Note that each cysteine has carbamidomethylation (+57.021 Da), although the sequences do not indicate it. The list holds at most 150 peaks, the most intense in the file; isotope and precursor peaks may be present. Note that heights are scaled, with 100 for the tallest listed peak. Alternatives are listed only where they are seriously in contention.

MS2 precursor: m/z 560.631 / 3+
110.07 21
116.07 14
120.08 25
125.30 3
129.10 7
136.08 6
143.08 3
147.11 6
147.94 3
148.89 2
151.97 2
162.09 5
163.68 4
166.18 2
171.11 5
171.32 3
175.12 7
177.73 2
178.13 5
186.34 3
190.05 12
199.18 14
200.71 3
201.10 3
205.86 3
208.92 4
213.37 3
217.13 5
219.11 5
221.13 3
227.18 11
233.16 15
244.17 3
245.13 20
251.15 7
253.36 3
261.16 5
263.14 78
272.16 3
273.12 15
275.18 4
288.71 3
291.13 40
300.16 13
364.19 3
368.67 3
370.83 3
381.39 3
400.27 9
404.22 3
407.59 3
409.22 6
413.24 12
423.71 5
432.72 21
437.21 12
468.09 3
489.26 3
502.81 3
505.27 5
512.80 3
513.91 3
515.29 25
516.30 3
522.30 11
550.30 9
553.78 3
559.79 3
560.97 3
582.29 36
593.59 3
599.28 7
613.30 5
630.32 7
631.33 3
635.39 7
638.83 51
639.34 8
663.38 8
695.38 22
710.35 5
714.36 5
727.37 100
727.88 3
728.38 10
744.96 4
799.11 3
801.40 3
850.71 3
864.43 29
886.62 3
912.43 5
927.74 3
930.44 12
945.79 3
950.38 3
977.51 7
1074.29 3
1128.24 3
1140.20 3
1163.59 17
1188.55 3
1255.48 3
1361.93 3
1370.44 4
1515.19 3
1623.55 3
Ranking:
- (+42.01)-TFIIGELHPDDRPK (0.99)
PTMs: acetylation on the N-terminus; Chemical formula: C76H118N20O23; Theoretical neutral mass: 1678.8679 Da; Backbone bonds with an ion: 12 of 13; Measured neutral mass: 1678.871 Da
Annotated peaks: imm H = 110.07, a1 = 116.07, imm F = 120.08, y1-H2O = 129.10, y1 = 147.11, IG internal = 171.11, II-CO internal = 199.18, II internal = 227.18, FI-CO internal = 233.16, y2 = 244.17, LH internal = 251.15, FI internal = 261.16, a2 = 263.14, b2-H2O = 273.12, b2 = 291.13, IGE internal = 300.16, y6++ = 364.19, y3 = 400.27, b3 = 404.22, IIGE internal = 413.24, y7-H2O++ = 423.71, y7++ = 432.72, GELH internal = 437.21, y8++ = 489.26, y4 = 515.29, y4 M+1 = 516.30, y9++ = 553.78, y10++ = 582.29, y5-NH3 = 613.30, y5 = 630.32, y11++ = 638.83, y11++ M+1 = 639.34, y12++ = 695.38, y6-NH3 = 710.35, y6 = 727.37, y6 M+1 = 728.38, y7 = 864.43, y8 = 977.51, y10 = 1163.59

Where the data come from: The sample analysed here came from Homo sapiens. Experimental condition: clinical group: histologically normal; time: adult; material: ovary; extract: SDS-PAGE gel protein fractionation; method: gel fractionation, LTQ Orbitrap Elite; fraction: 23. The proteins had been digested by trypsin. Ions fragmented via HCD.